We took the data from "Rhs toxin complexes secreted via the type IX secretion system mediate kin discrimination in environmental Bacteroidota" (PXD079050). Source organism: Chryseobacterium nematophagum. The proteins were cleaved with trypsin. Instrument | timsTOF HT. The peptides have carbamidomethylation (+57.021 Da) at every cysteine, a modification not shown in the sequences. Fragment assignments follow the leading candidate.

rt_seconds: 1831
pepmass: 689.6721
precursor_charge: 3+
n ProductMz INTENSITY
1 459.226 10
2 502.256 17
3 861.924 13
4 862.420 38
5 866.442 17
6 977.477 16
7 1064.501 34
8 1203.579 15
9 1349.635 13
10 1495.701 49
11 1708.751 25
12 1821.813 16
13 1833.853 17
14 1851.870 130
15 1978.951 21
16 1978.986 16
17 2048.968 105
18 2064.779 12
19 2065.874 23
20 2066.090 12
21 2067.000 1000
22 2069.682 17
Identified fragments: {"459.226": "b4+", "502.256": "b8++", "861.924": "y14++", "866.442": "b7+", "977.477": "y8+", "1064.501": "y9+", "1495.701": "y12+", "1708.751": "b14+", "1821.813": "b15+", "1833.853": "y15-H2O+", "1851.870": "y15+", "2067.000": "prec+"}
Top candidate: SKENIFFHSNNCTEIVK, near certain
Modifications: only the fixed ones; Mass error: +2.6 ppm; Protein's organism: Chryseobacterium nematophagum